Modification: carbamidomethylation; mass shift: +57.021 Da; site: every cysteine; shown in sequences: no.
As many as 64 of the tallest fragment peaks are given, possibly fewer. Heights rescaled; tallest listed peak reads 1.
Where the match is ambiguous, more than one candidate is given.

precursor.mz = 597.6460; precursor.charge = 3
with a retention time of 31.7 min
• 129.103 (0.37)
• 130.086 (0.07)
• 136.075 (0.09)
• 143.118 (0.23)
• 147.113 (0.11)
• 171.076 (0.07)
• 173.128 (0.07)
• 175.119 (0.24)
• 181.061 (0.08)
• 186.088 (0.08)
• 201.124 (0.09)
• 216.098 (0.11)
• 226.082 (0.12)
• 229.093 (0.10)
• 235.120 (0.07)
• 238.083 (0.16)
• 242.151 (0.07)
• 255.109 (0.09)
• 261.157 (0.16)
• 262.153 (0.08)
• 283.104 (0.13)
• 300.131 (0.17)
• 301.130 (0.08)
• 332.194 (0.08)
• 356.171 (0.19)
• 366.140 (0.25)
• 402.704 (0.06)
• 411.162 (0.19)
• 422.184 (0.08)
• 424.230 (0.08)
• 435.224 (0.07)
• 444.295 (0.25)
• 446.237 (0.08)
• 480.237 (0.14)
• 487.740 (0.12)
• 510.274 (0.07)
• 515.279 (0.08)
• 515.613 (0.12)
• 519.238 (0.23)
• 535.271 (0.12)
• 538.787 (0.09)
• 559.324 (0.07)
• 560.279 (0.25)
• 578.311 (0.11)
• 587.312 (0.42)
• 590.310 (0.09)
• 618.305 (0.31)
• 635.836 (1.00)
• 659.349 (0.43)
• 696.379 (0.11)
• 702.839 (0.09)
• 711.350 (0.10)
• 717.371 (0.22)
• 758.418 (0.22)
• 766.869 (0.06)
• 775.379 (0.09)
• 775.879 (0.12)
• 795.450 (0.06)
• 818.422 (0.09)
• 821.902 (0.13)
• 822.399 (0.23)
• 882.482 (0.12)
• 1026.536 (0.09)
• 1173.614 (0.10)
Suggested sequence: FAHYVVTSQVVNNANK
Confidence in the match: confident
PTMs: none
Error: +2.8 ppm
Matched intensity: 40%
Bond coverage: 12 of 15
Matched peaks:
y1: 147.113
y2: 261.157
y3: 332.194
y4: 446.237
y5: 560.279
y6: 659.349
y7: 758.418
y11: 1173.614
y11²⁺: 587.312
b3: 356.171
b4: 519.238
b5: 618.305
b6: 717.371
b7: 818.422
y1-H2O: 129.103
y1-NH3: 130.086
y8-NH3²⁺: 435.224
y11-H2O²⁺: 578.311
a5: 590.310
int. NNA: 300.131
imm. Y: 136.075

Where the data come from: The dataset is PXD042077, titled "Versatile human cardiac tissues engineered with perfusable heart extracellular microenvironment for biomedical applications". Material from Sus scrofa domesticus was analysed. Experimental condition: material: decellularized heart extracellular matrix hydrogel. The peptides result from digestion with trypsin. Fragmentation by HCD; spectra measured on Q Exactive HF.